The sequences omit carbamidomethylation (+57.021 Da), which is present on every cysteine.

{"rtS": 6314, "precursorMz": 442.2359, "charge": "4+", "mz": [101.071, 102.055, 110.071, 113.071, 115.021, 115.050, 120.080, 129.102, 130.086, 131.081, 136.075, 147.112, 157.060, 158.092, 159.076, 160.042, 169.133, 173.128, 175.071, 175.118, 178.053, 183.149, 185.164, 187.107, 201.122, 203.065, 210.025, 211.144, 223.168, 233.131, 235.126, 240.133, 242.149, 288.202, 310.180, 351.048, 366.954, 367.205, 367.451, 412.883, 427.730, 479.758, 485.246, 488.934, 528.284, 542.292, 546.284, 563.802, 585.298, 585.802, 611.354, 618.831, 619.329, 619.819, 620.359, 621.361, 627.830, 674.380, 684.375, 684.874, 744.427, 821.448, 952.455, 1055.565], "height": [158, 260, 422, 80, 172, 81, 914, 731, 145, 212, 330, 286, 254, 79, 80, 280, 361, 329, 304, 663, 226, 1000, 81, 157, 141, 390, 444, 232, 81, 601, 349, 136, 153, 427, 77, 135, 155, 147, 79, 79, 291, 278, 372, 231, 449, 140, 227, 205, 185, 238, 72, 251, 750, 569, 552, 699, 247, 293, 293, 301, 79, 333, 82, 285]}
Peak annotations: immonium Q 101.071, immonium E 102.055, immonium H 110.071, immonium F 120.080, y1-NH3 158.092, a2 175.071, y1 175.118, b2 203.065, y2 288.202, y12++++ 366.954, y12++++ isotope 367.205, y7++ 479.758, y12+++ 488.934, y8++ 528.284, y4 546.284, y9++ 563.802, y10-H2O++ 618.831, y10++ 627.830, y5 674.380, y11++ 684.375, y11++ isotope 684.874, y6 821.448, y8 1055.565
Putative IDs:
#1 SDVPIQAPHFKEELR (99%)
Mods: none
Formula: C79H124N22O24
Monoisotopic mass: 1764.9159 Da
Error: -0.8 ppm
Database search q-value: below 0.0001
Order not shown by the fragments: S1-D2

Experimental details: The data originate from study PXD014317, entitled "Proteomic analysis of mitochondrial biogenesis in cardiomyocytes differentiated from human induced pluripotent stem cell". The study covers Homo sapiens and Mus musculus. Conditions of this sample: material: iPSC-derived cardiomyocytes; time: day 105 of differentiation; extract: mitochondria-enriched protein extract. The peptides come from proteins digested with trypsin. Acquired on Q Exactive.